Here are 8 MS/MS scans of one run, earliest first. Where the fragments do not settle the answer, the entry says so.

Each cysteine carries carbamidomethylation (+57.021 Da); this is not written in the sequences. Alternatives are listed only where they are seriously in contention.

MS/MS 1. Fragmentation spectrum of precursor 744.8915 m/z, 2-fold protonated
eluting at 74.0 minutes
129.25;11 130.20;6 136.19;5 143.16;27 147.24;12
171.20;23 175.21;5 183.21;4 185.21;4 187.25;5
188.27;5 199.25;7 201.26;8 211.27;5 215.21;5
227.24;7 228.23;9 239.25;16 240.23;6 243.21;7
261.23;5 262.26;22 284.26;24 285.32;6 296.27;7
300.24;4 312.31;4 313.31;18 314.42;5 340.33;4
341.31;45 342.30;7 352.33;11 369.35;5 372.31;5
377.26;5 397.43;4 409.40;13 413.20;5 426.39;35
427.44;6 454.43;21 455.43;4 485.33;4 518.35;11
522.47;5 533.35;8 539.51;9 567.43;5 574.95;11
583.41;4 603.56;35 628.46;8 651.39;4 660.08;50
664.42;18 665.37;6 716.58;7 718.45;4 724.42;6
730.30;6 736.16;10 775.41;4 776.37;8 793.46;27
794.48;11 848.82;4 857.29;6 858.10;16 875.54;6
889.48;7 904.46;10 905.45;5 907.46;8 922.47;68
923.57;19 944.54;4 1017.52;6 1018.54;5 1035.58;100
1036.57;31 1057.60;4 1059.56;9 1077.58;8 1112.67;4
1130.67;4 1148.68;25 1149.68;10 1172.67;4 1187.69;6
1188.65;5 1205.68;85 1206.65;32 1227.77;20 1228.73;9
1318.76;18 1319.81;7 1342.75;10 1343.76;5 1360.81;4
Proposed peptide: GLLGLLEEMRDDK [99%]
Chemical formula: C63H109N17O22S
Theoretical neutral mass: 1487.7654 Da
Fragment ions: 147.24 = y1, 262.26 = y2, 377.26 = y3, 533.35 = y4, 664.42 = y5, 793.46 = y6, 397.43 = y6++, 922.47 = y7, 1035.58 = y8, 518.35 = y8++, 1148.68 = y9, 574.95 = y9++, 1205.68 = y10, 603.56 = y10++, 1318.76 = y11, 660.08 = y11++, 716.58 = y12++, 171.20 = b2, 284.26 = b3, 341.31 = b4, 454.43 = b5, 567.43 = b6, 1112.67 = b10, 1227.77 = b11, 1342.75 = b12, 129.25 = y1-H2O, 775.41 = y6-H2O, 776.37 = y6-NH3, 904.46 = y7-H2O, 1017.52 = y8-H2O, 1130.67 = y9-H2O, 1187.69 = y10-H2O, 143.16 = a2, 313.31 = a4, 426.39 = a5, 539.51 = a6, 736.16 = precursor-H2O++, 455.43 = b5 M+1, 665.37 = y5 M+1, 794.48 = y6 M+1, 923.57 = y7 M+1, 1036.57 = y8 M+1, 1149.68 = y9 M+1, 1206.65 = y10 M+1, 1228.73 = b11 M+1, 1319.81 = y11 M+1, 1343.76 = b12 M+1

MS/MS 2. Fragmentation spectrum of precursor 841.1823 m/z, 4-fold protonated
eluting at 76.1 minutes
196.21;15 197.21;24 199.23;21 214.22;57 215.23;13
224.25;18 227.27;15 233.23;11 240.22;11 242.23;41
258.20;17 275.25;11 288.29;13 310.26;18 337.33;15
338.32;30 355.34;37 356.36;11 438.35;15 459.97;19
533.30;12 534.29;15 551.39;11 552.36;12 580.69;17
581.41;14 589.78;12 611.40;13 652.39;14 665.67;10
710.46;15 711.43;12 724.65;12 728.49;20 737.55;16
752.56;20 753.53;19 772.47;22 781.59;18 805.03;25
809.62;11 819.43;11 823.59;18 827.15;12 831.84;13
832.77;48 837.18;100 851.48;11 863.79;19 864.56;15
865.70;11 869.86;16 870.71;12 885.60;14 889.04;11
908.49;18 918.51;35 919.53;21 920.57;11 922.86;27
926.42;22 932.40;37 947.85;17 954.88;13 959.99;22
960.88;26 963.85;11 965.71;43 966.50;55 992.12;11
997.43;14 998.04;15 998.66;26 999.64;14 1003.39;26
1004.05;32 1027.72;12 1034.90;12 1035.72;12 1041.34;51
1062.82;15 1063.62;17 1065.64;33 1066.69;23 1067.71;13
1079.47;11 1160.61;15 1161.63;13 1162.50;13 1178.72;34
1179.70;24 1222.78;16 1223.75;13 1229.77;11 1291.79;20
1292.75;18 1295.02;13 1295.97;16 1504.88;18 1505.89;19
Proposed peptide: no peptide assigned

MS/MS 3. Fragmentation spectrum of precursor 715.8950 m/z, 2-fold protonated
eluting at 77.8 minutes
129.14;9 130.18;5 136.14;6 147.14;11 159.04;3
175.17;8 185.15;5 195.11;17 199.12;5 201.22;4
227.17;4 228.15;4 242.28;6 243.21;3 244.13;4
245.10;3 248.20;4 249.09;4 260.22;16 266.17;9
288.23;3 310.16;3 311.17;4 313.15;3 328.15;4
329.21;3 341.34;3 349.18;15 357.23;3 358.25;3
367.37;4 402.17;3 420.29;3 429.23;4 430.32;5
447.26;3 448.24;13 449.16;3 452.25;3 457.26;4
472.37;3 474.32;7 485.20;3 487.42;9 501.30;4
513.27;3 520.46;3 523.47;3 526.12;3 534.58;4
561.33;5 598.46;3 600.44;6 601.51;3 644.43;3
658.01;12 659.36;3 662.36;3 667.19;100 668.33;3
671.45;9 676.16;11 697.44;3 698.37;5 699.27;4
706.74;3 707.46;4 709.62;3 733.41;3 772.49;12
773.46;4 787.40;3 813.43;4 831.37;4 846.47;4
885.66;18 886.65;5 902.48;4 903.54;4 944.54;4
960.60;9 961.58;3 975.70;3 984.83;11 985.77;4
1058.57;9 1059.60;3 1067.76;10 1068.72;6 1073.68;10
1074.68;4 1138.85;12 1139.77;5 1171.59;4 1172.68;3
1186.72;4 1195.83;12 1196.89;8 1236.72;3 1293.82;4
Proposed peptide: HGAT(ph)VLTALGGILK [99%]
Chemical formula: C61H108N17O20P
Theoretical neutral mass: 1429.7694 Da
Fragment ions: 147.14 = y1, 260.22 = y2, 430.32 = y4, 487.42 = y5, 600.44 = y6, 671.45 = y7, 772.49 = y8, 885.66 = y9, 984.83 = y10, 1236.72 = y12, 1293.82 = y13, 195.11 = b2, 266.17 = b3, 447.26 = b4, 659.36 = b6, 831.37 = b8, 944.54 = b9, 1058.57 = b11, 1171.59 = b12, 129.14 = y1-H2O, 242.28 = y2-H2O, 1067.76 = y11-H3PO4, 1138.85 = y12-H3PO4, 1195.83 = y13-H3PO4, 248.20 = b3-H2O, 349.18 = b4-H3PO4, 429.23 = b4-H2O, 448.24 = b5-H3PO4, 561.33 = b6-H3PO4, 662.36 = b7-H3PO4, 733.41 = b8-H3PO4, 813.43 = b8-H2O, 846.47 = b9-H3PO4, 903.54 = b10-H3PO4, 960.60 = b11-H3PO4, 1073.68 = b12-H3PO4, 1186.72 = b13-H3PO4, 667.19 = precursor-H3PO4++, 449.16 = b5-H3PO4 M+1, 601.51 = y6 M+1, 773.46 = y8 M+1, 886.65 = y9 M+1, 961.58 = b11-H3PO4 M+1, 985.77 = y10 M+1, 1059.60 = b11 M+1, 1068.72 = y11-H3PO4 M+1, 1074.68 = b12-H3PO4 M+1, 1139.77 = y12-H3PO4 M+1, 1172.68 = b12 M+1, 1196.89 = y13-H3PO4 M+1

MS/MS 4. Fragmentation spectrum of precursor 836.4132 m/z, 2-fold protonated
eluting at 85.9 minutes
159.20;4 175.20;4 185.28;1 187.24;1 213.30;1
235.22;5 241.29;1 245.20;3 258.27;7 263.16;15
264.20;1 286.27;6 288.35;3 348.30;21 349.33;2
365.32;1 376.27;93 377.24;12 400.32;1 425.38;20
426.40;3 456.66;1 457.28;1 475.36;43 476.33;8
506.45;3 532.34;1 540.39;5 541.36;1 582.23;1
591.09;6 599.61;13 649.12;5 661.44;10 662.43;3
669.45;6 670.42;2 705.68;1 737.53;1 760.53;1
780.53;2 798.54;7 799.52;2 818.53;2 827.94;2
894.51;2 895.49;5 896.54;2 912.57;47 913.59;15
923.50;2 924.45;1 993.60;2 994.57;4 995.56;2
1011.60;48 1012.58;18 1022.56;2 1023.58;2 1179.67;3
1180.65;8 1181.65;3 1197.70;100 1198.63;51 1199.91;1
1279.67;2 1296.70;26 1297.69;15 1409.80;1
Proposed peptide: (fo)-SFLVWVNEEDHLR [90%]
Chemical formula: C76H110N20O23
Theoretical neutral mass: 1670.8053 Da
Fragment ions: 175.20 = y1, 288.35 = y2, 425.38 = y3, 540.39 = y4, 669.45 = y5, 798.54 = y6, 912.57 = y7, 1011.60 = y8, 506.45 = y8++, 1197.70 = y9, 599.61 = y9++, 1296.70 = y10, 649.12 = y10++, 263.16 = b2, 376.27 = b3, 475.36 = b4, 661.44 = b5, 760.53 = b6, 895.49 = y7-NH3, 994.57 = y8-NH3, 1179.67 = y9-H2O, 1180.65 = y9-NH3, 245.20 = b2-H2O, 235.22 = a2, 348.30 = a3, 159.20 = imm W, 377.24 = b3 M+1, 426.40 = y3 M+1, 476.33 = b4 M+1, 541.36 = y4 M+1, 662.43 = b5 M+1, 670.42 = y5 M+1, 799.52 = y6 M+1, 896.54 = y7-NH3 M+1, 913.59 = y7 M+1, 995.56 = y8-NH3 M+1, 1012.58 = y8 M+1, 1181.65 = y9-NH3 M+1, 1198.63 = y9 M+1, 1297.69 = y10 M+1

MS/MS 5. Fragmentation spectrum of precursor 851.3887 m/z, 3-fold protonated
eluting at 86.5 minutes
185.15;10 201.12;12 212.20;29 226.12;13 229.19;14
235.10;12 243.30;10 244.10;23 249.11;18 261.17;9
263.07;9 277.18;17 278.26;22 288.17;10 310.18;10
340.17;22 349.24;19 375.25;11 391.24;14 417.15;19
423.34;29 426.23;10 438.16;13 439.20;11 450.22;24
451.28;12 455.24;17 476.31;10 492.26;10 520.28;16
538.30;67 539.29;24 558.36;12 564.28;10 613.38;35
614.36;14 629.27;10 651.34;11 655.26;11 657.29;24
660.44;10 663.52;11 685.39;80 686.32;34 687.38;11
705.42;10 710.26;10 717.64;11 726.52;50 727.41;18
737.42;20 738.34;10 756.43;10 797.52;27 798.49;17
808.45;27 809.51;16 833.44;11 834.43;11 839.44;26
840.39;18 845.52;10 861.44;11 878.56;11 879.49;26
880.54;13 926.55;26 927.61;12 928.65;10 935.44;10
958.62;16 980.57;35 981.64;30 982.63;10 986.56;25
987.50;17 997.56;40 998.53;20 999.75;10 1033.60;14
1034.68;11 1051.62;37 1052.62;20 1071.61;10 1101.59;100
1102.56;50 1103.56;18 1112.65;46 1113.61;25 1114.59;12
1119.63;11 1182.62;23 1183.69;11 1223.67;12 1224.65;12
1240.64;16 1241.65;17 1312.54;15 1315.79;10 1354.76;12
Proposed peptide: (fo)-GSIHDFPGFDPNQDAEALYTAMK [80%]
Fragment ions: 278.26 = y2, 349.24 = y3, 450.22 = y4, 613.38 = y5, 726.52 = y6, 797.52 = y7, 926.55 = y8, 997.56 = y9, 1112.65 = y10, 1240.64 = y11, 1354.76 = y12, 423.34 = b4, 212.20 = b4++, 538.30 = b5, 685.39 = b6, 839.44 = b8, 986.56 = b9, 1101.59 = b10, 878.56 = b16++, 980.57 = y9-NH3, 520.28 = b5-H2O, 539.29 = b5 M+1, 614.36 = y5 M+1, 686.32 = b6 M+1, 727.41 = y6 M+1, 798.49 = y7 M+1, 840.39 = b8 M+1, 927.61 = y8 M+1, 987.50 = b9 M+1, 998.53 = y9 M+1, 1113.61 = y10 M+1

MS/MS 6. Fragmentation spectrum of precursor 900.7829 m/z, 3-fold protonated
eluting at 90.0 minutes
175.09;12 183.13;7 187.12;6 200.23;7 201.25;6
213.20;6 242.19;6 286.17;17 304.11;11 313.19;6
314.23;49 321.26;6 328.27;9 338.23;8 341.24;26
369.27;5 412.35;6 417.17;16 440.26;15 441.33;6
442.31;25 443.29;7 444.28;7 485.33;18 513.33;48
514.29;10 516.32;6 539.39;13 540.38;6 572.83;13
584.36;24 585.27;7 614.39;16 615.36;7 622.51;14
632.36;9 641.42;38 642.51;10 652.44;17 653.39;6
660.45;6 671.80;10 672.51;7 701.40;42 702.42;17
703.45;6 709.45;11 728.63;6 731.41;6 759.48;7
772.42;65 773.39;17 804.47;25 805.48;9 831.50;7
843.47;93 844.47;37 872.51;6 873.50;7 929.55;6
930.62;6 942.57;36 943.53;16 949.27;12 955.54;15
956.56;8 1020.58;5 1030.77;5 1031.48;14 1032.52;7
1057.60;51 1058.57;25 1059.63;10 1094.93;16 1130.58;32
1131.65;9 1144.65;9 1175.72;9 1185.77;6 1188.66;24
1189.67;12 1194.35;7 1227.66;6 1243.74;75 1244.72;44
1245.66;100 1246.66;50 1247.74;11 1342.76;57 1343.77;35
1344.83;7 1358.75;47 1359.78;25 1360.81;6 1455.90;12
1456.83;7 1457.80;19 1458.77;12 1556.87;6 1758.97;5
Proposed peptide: (fo)-TAIQAAGYPDKVVIGMDVAASEFYR [85%]
Chemical formula: C121H186N30O38S
Theoretical neutral mass: 2699.3265 Da
Fragment ions: 175.09 = y1, 338.23 = y2, 485.33 = y3, 614.39 = y4, 701.40 = y5, 772.42 = y6, 843.47 = y7, 942.57 = y8, 1057.60 = y9, 1188.66 = y10, 1245.66 = y11, 1358.75 = y12, 1457.80 = y13, 1556.87 = y14, 949.27 = y17++, 1030.77 = y18++, 1094.93 = y20++, 1194.35 = y22++, 314.23 = b3, 442.31 = b4, 513.33 = b5, 584.36 = b6, 641.42 = b7, 804.47 = b8, 1144.65 = b11, 572.83 = b11++, 1243.74 = b12, 622.51 = b12++, 1342.76 = b13, 671.80 = b13++, 1455.90 = b14, 728.63 = b14++, 1758.97 = b17, 929.55 = b18++, 1227.66 = y11-H2O, 183.13 = b2-H2O, 286.17 = a3, 873.50 = a9, 443.29 = b4 M+1, 514.29 = b5 M+1, 585.27 = b6 M+1, 615.36 = y4 M+1, 642.51 = b7 M+1, 702.42 = y5 M+1, 773.39 = y6 M+1, 805.48 = b8 M+1, 844.47 = y7 M+1, 943.53 = y8 M+1, 1058.57 = y9 M+1, 1189.67 = y10 M+1, 1244.72 = b12 M+1, 1246.66 = y11 M+1, 1343.77 = b13 M+1, 1359.78 = y12 M+1, 1456.83 = b14 M+1, 1458.77 = y13 M+1

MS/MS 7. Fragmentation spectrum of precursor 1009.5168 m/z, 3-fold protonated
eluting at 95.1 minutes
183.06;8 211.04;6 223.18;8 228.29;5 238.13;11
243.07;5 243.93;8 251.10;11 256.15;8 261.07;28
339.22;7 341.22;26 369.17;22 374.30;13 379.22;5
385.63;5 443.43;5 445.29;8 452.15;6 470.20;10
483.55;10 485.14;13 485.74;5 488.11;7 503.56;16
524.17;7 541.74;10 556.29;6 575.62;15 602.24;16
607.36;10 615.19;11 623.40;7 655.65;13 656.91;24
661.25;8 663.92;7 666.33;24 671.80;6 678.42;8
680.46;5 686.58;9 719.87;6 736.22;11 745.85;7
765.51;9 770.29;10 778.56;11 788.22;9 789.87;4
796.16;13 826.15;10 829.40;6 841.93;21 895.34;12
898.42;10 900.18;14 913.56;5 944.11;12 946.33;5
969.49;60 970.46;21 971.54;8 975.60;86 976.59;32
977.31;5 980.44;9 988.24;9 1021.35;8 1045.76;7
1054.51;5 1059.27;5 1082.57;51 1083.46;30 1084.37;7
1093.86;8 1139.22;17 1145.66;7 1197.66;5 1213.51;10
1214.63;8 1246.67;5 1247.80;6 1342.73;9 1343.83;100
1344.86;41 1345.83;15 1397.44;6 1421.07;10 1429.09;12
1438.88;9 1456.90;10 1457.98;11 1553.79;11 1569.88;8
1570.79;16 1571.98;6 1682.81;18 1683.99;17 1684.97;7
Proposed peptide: HLEGMSDQAIMELNLPTGIPIVYELNK as its M+1 isotope [85%]
Chemical formula: C134H217N33O42S2
Theoretical neutral mass: 3024.5300 Da
Fragment ions: 261.07 = y2, 374.30 = y3, 666.33 = y5, 765.51 = y6, 975.60 = y8, 1145.66 = y10, 1246.67 = y11, 1343.83 = y12, 1456.90 = y13, 1570.79 = y14, 251.10 = b2, 770.29 = b7, 385.63 = b7++, 898.42 = b8, 1082.57 = b10, 541.74 = b10++, 1213.51 = b11, 607.36 = b11++, 1342.73 = b12, 671.80 = b12++, 1569.88 = b14, 1682.81 = b15, 841.93 = b15++, 1438.88 = y13-H2O, 223.18 = a2, 1054.51 = a10, 969.49 = b9 or b18++, 976.59 = y8 M+1, 1083.46 = b10 M+1, 1214.63 = b11 M+1, 1344.86 = y12 M+1, 1457.98 = y13 M+1, 1571.98 = y14 M+1

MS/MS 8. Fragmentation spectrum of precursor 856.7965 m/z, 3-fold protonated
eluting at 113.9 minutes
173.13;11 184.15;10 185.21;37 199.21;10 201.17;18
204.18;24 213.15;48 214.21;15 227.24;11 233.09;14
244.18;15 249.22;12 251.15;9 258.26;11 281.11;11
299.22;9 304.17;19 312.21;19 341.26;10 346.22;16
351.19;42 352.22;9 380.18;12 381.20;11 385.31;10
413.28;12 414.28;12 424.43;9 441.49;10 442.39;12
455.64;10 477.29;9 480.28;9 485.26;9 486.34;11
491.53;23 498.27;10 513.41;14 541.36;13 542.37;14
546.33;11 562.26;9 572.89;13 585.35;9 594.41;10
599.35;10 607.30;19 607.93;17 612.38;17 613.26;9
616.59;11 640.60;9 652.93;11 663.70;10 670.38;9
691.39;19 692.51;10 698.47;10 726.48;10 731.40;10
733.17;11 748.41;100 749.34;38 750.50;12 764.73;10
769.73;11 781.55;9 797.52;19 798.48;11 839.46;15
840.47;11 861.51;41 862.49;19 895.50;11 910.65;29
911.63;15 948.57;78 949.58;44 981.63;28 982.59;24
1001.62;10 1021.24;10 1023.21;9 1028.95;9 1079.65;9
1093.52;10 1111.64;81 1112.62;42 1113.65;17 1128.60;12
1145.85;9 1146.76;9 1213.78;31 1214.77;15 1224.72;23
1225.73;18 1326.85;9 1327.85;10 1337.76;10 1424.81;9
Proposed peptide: VLVTGAAGQIAYSLLYSIGN(-nh3)GSVFGK [70%]
Fragment ions: 204.18 = y2, 351.19 = y3, 594.41 = y6, 691.39 = y7, 748.41 = y8, 861.51 = y9, 948.57 = y10, 1111.64 = y11, 1224.72 = y12, 1337.76 = y13, 1424.81 = y14, 213.15 = b2, 312.21 = b3, 413.28 = b4, 541.36 = b6, 612.38 = b7, 797.52 = b9, 910.65 = b10, 981.63 = b11, 616.59 = b13++, 731.40 = y8-NH3, 185.21 = a2, 385.31 = a4, 442.39 = a5, 513.41 = a6, 352.22 = y3 M+1, 613.26 = b7 M+1, 692.51 = y7 M+1, 749.34 = y8 M+1, 798.48 = b9 M+1, 862.49 = y9 M+1, 911.63 = b10 M+1, 949.58 = y10 M+1, 1112.62 = y11 M+1, 1225.73 = y12 M+1

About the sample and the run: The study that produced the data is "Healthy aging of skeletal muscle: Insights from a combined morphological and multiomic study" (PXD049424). Source species: Homo sapiens. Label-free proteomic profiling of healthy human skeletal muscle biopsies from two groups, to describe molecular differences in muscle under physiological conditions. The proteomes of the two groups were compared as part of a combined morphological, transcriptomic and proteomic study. Recorded for this sample: material: skeletal muscle biopsy; clinical group: healthy (no neuromuscular disorder); extract: whole tissue protein lysate, tryptic digest. The digest was prepared with trypsin. Measured on Orbitrap Fusion Lumos (HCD). Expect fragment mass errors of up to 0.5 m/z.